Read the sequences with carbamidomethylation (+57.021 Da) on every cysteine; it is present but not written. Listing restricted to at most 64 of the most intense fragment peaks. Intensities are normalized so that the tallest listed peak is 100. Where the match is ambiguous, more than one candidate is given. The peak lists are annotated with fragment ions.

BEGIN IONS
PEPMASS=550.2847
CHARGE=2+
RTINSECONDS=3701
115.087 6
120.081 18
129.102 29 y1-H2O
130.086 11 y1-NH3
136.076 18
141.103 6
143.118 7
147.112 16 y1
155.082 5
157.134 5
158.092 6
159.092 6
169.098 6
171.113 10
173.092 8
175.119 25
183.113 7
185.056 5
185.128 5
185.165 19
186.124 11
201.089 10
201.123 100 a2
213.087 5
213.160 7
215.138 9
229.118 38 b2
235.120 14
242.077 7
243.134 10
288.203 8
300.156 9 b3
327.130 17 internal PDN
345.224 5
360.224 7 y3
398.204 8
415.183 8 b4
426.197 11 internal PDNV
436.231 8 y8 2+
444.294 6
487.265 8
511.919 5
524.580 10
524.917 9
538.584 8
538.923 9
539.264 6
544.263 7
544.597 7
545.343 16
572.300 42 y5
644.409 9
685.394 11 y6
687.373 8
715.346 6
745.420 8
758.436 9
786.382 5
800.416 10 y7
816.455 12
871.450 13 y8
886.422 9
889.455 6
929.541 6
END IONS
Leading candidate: DLADIPDNVK
Confidence in the match: very strong
Modified residues: none | Formula: C47H78N12O18 | Precursor error: -0.8 ppm | Cleavages seen: 6 of 9 | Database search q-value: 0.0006 | Source protein: Lon protease (lon, Q1LM64) | Protein's organism: Cupriavidus metallidurans | Neutral mass: 1098.555 Da

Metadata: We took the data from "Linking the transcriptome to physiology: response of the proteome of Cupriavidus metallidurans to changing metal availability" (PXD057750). The material is from Cupriavidus metallidurans CH34. Ultrasonication, ultracentrifugation into soluble and membrane fractions, SP3 digestion with trypsin/Lys-C, C18 cleanup; 180 min nanoLC gradient, Orbitrap Exploris 480 with FAIMS, label-free. Experimental condition: medium: Tris-buffered mineral salt medium with sodium gluconate. Peptides were generated by digestion with trypsin. Tandem mass spectra were obtained on Orbitrap Exploris 480 by means of HCD fragmentation.